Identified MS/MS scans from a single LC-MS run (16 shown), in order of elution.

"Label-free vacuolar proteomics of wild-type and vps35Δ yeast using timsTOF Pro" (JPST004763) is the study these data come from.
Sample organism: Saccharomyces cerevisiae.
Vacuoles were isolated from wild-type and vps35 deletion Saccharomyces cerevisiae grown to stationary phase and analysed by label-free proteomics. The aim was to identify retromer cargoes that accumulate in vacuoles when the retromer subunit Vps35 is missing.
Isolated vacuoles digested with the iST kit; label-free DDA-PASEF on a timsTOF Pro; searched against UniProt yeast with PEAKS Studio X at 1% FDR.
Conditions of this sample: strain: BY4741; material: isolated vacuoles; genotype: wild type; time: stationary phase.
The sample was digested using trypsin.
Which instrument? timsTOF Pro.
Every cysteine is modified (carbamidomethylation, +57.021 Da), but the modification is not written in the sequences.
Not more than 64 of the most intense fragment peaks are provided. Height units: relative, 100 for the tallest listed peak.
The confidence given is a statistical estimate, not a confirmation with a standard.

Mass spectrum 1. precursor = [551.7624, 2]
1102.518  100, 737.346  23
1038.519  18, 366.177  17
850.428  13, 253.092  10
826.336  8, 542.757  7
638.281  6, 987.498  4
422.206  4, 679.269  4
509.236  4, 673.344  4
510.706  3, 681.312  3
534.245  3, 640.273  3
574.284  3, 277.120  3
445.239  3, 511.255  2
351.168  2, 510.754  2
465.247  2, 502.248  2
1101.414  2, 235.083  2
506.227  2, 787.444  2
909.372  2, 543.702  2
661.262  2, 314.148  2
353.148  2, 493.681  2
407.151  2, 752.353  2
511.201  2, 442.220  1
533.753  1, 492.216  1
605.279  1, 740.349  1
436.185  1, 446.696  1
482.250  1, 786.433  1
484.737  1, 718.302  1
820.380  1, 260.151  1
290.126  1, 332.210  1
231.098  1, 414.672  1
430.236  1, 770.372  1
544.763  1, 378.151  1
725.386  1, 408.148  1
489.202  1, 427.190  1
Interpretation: DHLVESAM(ox)GK [0.99]
Order not fixed by the main ion series: M8-K10
Assigned peaks:
235.083 → b2-H2O
253.092 → b2
351.168 → y3
366.177 → b3
422.206 → y4
445.239 → y5-CH4SO
465.247 → b4
492.216 → y5-NH3
509.236 → y5
542.757 → precursor-H2O++
574.284 → y6-CH4SO
638.281 → y6
673.344 → y7-CH4SO
681.312 → b6
737.346 → y7
752.353 → b7
786.433 → y8-CH4SO
850.428 → y8
987.498 → y9
1102.518 → precursor

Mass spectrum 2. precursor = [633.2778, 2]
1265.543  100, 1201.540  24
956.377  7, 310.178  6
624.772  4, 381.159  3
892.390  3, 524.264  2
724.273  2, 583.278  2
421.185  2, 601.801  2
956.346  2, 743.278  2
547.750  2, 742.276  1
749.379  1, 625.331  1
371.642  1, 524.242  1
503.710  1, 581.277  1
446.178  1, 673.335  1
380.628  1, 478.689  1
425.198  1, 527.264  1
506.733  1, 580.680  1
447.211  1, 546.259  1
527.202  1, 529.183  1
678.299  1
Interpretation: HDGAM(ox)VDVDYK [0.90]
Order not fixed by the main ion series: H1-A4, M5-D7, Y10-K11
Assigned peaks:
310.178 → y2
371.642 → b7++
381.159 → b4
421.185 → b8++
425.198 → y3
478.689 → b9++
524.264 → y4
624.772 → precursor-NH3++
724.273 → b7-H2O
742.276 → b7
956.377 → b9
1265.543 → precursor

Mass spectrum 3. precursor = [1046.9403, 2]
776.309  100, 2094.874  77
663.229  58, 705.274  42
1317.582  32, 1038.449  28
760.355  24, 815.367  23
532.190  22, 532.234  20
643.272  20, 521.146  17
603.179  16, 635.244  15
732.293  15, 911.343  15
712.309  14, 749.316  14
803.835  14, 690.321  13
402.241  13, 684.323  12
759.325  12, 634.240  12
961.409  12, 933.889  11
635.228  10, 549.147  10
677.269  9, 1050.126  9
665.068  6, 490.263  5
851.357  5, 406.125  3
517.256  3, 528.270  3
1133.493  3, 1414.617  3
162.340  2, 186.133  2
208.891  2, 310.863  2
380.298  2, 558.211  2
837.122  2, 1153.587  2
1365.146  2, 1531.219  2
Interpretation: IDEEM(ox)AAPSSDGNAGDDNLR [0.90]
Order not fixed by the main ion series: I1-E4, P8-S9, S10-N13, A14-D17, N18-R20
Assigned peaks:
402.241 → y3
406.125 → EEM(ox) internal
558.211 → PSSDGN internal
634.240 → b5
705.274 → b6
712.309 → b7-CH4SO
760.355 → y7
776.309 → b7
803.835 → y16++
1133.493 → y11
1317.582 → y13

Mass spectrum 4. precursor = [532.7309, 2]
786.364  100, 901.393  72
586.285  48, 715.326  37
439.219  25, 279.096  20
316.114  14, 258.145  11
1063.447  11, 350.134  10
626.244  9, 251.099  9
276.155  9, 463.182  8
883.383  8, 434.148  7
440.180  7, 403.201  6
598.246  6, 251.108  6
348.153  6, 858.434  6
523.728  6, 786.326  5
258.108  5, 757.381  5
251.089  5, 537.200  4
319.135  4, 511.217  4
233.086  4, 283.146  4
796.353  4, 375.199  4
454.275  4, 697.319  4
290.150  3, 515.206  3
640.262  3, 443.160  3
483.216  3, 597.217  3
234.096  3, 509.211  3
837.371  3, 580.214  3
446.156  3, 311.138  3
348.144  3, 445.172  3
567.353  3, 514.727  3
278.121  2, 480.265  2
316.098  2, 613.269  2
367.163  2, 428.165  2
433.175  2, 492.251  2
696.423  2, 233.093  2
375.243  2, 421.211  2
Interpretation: YDAEFYEK [0.99]
Order not fixed by the main ion series: E7-K8
Assigned peaks:
251.099 → a2
258.145 → y2-H2O
276.155 → y2
279.096 → b2
311.138 → FY internal
316.114 → DAE internal
348.153 → AEF internal
350.134 → b3
421.211 → y3-H2O
439.219 → y3
440.180 → EFY internal
463.182 → DAEF internal
511.217 → AEFY internal
523.728 → precursor-H2O++
586.285 → y4
598.246 → a5
626.244 → b5
697.319 → y5-H2O
715.326 → y5
786.364 → y6
883.383 → y7-H2O
901.393 → y7

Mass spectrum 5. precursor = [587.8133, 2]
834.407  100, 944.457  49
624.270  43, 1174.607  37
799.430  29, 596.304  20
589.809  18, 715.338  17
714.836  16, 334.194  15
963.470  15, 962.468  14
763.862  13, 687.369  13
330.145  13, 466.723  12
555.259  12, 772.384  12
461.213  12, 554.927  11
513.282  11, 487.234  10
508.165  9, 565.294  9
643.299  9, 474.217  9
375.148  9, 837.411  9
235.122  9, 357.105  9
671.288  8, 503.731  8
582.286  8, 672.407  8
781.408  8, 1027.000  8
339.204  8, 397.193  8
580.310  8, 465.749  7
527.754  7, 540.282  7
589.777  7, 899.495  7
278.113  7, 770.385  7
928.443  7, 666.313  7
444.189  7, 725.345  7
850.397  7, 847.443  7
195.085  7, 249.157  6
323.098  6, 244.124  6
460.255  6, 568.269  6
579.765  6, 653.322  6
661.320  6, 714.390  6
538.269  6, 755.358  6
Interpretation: VIQPIYNDGR [0.90]
Order not fixed by the main ion series: V1-I2, P4-I5, N7-R10
Assigned peaks:
330.145 → y3-NH3
339.204 → IQP internal
444.189 → y4-NH3
461.213 → y4
624.270 → y5
834.407 → y7
944.457 → y8-H2O
962.468 → y8
963.470 → y8 13C

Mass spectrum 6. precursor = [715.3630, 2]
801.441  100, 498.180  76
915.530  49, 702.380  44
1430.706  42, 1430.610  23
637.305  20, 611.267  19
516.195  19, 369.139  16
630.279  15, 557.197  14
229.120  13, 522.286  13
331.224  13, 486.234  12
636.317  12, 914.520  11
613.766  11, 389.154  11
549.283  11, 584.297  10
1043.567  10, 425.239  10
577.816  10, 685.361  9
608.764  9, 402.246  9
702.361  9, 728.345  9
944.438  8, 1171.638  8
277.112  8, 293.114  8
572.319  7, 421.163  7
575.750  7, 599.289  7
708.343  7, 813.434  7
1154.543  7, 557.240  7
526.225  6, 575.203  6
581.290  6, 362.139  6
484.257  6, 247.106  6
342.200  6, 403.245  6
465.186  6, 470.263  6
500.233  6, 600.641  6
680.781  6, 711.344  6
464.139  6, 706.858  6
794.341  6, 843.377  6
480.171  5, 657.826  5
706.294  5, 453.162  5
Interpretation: EEQELVNEQLAK [0.90]
Order not fixed by the main ion series: N7-K12
Assigned peaks:
342.200 → ELV internal
369.139 → b3-H2O
498.180 → b4-H2O
500.233 → EQEL internal
516.195 → b4
522.286 → y9++
577.816 → y10-NH3++
611.267 → b5-H2O
685.361 → y6-NH3
702.380 → y6
706.858 → precursor-NH3++
728.345 → b6
801.441 → y7
914.520 → y8
1043.567 → y9
1171.638 → y10

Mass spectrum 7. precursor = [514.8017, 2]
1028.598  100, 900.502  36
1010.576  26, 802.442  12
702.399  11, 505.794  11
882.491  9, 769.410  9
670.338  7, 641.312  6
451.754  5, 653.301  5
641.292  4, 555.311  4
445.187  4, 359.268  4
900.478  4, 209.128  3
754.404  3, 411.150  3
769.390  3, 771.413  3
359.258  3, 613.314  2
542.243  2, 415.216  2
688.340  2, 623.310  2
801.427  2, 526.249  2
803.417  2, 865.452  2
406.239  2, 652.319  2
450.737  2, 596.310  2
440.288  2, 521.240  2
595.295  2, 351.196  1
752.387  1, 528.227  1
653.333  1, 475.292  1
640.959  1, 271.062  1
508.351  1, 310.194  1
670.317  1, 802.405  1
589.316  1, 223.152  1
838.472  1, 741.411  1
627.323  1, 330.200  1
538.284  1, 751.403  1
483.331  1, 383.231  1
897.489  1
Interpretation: KPTLDDVLK [0.99]
Order not fixed by the main ion series: P2-T3
Assigned peaks:
209.128 → b2-NH3
359.268 → y3
440.288 → b4
505.794 → precursor-H2O++
538.284 → b5-NH3
542.243 → PTLDD internal
555.311 → b5
589.316 → y5
641.312 → PTLDDV internal
652.319 → b6-H2O
653.301 → b6-NH3
670.338 → b6
702.399 → y6
741.411 → a7
751.403 → b7-H2O
752.387 → b7-NH3
769.410 → b7
865.452 → b8-NH3
882.491 → b8
900.502 → y8
1028.598 → precursor

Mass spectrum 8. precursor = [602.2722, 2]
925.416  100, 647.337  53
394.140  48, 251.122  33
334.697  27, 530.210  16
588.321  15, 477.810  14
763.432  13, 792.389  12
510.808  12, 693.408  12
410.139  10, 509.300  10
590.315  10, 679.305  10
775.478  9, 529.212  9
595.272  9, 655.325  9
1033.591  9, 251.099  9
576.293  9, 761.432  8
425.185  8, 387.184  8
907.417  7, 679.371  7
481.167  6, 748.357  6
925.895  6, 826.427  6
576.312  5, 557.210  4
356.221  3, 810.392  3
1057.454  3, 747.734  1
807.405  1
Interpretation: FMDYALNDSK [0.90]
Order not fixed by the main ion series: F1-M2, L6-K10
Assigned peaks:
251.122 → a2
394.140 → b3
557.210 → b4
576.293 → y5
647.337 → y6
792.389 → y7-H2O
810.392 → y7
907.417 → y8-H2O
925.416 → y8

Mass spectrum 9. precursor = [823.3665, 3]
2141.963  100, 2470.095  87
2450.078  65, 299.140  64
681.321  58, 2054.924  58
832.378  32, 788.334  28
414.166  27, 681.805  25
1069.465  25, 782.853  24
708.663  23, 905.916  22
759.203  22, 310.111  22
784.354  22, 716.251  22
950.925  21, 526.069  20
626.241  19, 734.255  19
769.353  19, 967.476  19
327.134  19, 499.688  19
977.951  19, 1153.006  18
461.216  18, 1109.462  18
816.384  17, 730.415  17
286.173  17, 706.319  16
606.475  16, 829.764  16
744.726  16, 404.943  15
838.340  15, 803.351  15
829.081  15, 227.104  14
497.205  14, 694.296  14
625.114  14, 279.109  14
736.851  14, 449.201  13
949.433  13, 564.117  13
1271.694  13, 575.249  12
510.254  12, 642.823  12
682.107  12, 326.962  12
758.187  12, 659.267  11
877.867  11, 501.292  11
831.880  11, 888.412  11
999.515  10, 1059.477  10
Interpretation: YYSTGSFVSDPETNHSVTDSFK [0.90]
Order not fixed by the main ion series: T4-S6, V8-D10, P11-K22
Assigned peaks:
299.140 → a2
327.134 → b2
414.166 → b3
449.201 → FVSD internal
497.205 → b4-H2O
659.267 → b6
681.321 → y12++
831.880 → y15++
877.867 → b16-H2O++
1153.006 → y21++
2054.924 → y19
2141.963 → y20

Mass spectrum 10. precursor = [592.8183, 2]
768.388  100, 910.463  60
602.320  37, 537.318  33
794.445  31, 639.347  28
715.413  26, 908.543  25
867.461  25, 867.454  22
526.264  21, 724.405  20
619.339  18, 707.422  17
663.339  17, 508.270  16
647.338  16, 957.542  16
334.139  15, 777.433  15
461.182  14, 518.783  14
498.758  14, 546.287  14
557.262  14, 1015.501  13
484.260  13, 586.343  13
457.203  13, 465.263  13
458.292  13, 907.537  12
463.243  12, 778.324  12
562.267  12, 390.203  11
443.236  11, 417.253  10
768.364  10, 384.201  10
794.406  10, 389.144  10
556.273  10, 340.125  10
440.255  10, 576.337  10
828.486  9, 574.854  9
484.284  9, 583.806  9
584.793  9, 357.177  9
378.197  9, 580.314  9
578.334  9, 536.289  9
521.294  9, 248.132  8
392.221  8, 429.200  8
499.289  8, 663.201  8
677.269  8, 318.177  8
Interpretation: VAFVELYTSR [0.90]
Order not fixed by the main ion series: V1-F3, Y7-R10
Assigned peaks:
318.177 → b3
417.253 → b4
498.758 → y8-H2O++
526.264 → y4
546.287 → b5
583.806 → precursor-H2O++
639.347 → y5
768.388 → y6
867.454 → y7

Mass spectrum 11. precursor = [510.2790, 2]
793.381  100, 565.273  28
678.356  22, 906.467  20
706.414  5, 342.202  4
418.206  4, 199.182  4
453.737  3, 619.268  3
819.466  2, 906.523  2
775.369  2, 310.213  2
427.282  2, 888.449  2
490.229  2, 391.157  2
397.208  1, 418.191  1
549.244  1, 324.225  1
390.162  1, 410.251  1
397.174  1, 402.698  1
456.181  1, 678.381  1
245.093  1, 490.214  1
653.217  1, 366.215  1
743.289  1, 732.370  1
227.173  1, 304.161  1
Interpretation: IIDLFNER [0.99]
Order not fixed by the main ion series: E7-R8
Assigned peaks:
199.182 → a2
227.173 → b2
304.161 → y2
342.202 → b3
418.206 → y3
453.737 → y7++
490.229 → DLFN internal
565.273 → y4
678.356 → y5
775.369 → y6-H2O
793.381 → y6
888.449 → y7-H2O
906.467 → y7

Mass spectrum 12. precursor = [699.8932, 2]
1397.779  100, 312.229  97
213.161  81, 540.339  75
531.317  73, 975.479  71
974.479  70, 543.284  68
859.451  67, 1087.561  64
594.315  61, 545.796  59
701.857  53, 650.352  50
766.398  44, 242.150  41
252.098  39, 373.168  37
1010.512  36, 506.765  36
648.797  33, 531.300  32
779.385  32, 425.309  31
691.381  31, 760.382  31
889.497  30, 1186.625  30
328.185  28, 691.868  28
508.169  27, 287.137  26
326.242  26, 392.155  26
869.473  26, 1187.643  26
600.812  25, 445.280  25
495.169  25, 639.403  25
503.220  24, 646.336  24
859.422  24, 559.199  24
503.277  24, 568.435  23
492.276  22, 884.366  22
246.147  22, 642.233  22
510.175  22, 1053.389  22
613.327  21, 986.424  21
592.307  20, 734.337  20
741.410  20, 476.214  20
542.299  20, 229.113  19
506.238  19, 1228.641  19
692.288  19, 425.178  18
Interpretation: VIVIDVNDPLSSK [0.99]
Order not fixed by the main ion series: P9-K13
Assigned peaks:
213.161 → b2
312.229 → b3
326.242 → IVI internal
328.185 → VID internal
425.309 → b4
531.317 → y5
540.339 → b5
639.403 → b6
646.336 → y6
650.352 → y12++
691.381 → precursor-NH3++
760.382 → y7
859.451 → y8
974.479 → y9
975.479 → y9 13C
1087.561 → y10
1186.625 → y11

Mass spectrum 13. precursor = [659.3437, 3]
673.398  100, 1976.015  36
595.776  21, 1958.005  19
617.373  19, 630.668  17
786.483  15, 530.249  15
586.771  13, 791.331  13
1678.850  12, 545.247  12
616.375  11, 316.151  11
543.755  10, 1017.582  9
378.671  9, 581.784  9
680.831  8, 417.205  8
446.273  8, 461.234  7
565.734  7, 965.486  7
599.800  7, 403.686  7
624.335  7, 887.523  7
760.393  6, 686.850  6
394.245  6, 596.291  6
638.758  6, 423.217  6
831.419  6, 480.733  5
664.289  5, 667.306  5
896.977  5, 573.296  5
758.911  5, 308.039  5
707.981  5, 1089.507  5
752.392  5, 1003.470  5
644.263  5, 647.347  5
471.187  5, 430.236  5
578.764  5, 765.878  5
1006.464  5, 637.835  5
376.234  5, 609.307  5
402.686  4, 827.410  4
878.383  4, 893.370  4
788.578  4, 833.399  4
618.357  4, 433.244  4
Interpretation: SPIYSHFQETLGGLATVR [0.90]
Order not fixed by the main ion series: S1-I3, S5-Q8, G13-L14, A15-R18
Assigned peaks:
433.244 → a4
446.273 → y4
461.234 → b4
480.733 → b8++
545.247 → b9++
586.771 → b10-H2O++
595.776 → b10++
616.375 → y6
637.835 → y12-NH3++
673.398 → y7
680.831 → b12++
765.878 → b14++
786.483 → y8
831.419 → y15-NH3++
887.523 → y9
1089.507 → b9
1678.850 → y15
1976.015 → precursor

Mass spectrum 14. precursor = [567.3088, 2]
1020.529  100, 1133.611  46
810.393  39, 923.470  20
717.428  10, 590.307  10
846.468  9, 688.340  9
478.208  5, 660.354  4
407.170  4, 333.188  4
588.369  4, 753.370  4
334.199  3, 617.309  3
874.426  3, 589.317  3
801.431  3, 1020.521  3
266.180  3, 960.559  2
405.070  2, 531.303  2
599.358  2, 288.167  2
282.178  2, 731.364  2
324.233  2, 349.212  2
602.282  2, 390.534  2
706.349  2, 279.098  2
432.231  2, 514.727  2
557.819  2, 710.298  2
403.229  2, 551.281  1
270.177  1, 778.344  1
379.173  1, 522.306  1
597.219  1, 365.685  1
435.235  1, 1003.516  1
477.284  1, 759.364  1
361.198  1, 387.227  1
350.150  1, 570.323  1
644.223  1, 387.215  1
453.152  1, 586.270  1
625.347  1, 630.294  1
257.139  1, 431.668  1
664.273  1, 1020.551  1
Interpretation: IPIGYWAWK [0.99]
Order not fixed by the main ion series: W6-A7, W8-K9
Assigned peaks:
324.233 → b3
333.188 → y2
350.150 → YW internal
407.170 → GYW internal
478.208 → GYWA internal
590.307 → y4
617.309 → PIGYW internal
688.340 → PIGYWA internal
753.370 → y5
801.431 → b7
810.393 → y6
923.470 → y7
1003.516 → y8-NH3
1020.529 → y8
1133.611 → precursor

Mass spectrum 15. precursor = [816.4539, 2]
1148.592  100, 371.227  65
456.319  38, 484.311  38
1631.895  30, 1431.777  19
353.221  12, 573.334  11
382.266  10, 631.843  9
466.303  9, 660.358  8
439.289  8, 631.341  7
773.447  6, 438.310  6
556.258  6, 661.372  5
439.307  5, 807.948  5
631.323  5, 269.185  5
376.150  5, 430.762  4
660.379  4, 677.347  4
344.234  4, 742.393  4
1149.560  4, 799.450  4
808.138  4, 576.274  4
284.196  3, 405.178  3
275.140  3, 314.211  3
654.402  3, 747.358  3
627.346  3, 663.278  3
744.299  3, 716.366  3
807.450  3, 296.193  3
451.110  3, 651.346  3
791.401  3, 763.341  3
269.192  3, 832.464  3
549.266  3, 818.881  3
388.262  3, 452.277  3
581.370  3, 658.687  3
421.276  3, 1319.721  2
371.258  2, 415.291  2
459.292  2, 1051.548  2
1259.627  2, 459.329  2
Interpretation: SLLGLPDYLSNAQIK [0.99]
Order not fixed by the main ion series: S1-L2, D7-Y8, Q13-K15
Assigned peaks:
284.196 → LLG internal
296.193 → b3-H2O
314.211 → b3
353.221 → b4-H2O
371.227 → b4
376.150 → PDY internal
388.262 → y3
456.319 → a5
459.292 → y4
466.303 → b5-H2O
484.311 → b5
573.334 → y5
581.370 → b6
631.341 → y11++
631.843 → y11++ 13C
651.346 → y12-NH3++
660.358 → y6
773.447 → y7
807.450 → precursor-H2O++
807.948 → precursor-NH3++
1051.548 → y9
1148.592 → y10
1431.777 → y13
1631.895 → precursor

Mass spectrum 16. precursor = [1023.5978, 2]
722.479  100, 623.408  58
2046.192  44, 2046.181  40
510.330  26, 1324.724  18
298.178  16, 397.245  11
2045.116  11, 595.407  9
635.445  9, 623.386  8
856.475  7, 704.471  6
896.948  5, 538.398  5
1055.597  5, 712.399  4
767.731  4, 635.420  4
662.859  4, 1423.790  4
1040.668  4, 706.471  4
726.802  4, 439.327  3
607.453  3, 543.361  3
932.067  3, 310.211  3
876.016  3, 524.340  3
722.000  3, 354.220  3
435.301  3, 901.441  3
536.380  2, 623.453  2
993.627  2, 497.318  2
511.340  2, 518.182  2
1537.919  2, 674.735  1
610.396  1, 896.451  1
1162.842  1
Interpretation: SPLVILVPTAAQPTDILAAR [0.90]
Order not fixed by the main ion series: S1-L3, P8-A10, A11-Q12, P13-D15, I16-R20
Assigned peaks:
298.178 → b3
310.211 → PLV internal
397.245 → b4
439.327 → LVIL internal
510.330 → b5
536.380 → PLVIL internal
543.361 → y5
623.408 → b6
635.445 → PLVILV internal
662.859 → y13++
704.471 → b7-H2O
712.399 → y14++
722.479 → b7
856.475 → y8
1055.597 → y10
1324.724 → y13
1423.790 → y14
2046.192 → precursor